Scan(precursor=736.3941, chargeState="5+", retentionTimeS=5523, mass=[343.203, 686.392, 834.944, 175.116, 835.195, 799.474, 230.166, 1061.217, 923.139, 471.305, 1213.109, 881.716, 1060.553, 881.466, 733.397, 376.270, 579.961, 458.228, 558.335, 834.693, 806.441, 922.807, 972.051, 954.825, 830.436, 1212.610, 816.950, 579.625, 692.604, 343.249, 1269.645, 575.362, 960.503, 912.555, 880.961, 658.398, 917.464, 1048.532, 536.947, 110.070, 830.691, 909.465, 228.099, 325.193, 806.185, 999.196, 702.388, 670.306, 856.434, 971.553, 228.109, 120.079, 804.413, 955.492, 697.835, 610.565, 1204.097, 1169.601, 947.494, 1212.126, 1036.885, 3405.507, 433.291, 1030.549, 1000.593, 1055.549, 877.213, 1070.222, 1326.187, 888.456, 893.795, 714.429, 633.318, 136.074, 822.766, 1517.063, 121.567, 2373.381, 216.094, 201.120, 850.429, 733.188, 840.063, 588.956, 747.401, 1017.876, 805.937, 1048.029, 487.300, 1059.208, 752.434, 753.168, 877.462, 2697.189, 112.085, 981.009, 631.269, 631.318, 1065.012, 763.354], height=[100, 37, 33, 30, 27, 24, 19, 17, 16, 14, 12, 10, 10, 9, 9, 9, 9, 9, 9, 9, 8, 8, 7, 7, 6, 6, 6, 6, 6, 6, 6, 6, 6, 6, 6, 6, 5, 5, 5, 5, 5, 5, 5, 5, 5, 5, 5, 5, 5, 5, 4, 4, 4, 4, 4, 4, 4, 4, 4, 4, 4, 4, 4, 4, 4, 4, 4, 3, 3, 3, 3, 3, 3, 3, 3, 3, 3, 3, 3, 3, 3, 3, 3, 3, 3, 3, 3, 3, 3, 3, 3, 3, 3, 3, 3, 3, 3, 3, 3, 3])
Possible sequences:
* [TMT6plex]-LQSQLLSIEK[TMT6plex]EVDEYK[TMT6plex]NFRPDDPAR 90%
Molecular formula: C155[13C]12H268N39[15N]3O50; Explained intensity: 46%; Cleavages seen: 13 of 24; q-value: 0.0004; From protein: Dynamin-1 (Dnm1, P39053)
Annotated peaks: {"y1": 175.116, "y3": 343.203, "y4": 458.228, "y6": 670.306, "y11^2": 804.413, "y12^3": 579.625, "y18^3": 893.795, "y19^3": 922.807, "y20^3": 960.503, "b1": 343.249, "b2": 471.305, "b3": 558.335, "b4": 686.392, "b5": 799.474, "b6": 912.555, "b13^2": 971.553, "y3-18": 325.193, "a4": 658.398, "R-17 immonium": 112.085, "F immonium": 120.079, "Y immonium": 136.074, "tag ion": 230.166, "y12^3 13C": 579.961, "y19^3 13C": 923.139, "b13^2 13C": 972.051}

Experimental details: Sample origin: Mus musculus. Conditions of this sample: run type: fraction series; material: striatum; mixed conditions: vehicle + L-dopa and sitagliptin + L-dopa; fraction: fraction 07. The digest was prepared with trypsin. MS2 spectra: HCD, acquired on Orbitrap Exploris 240.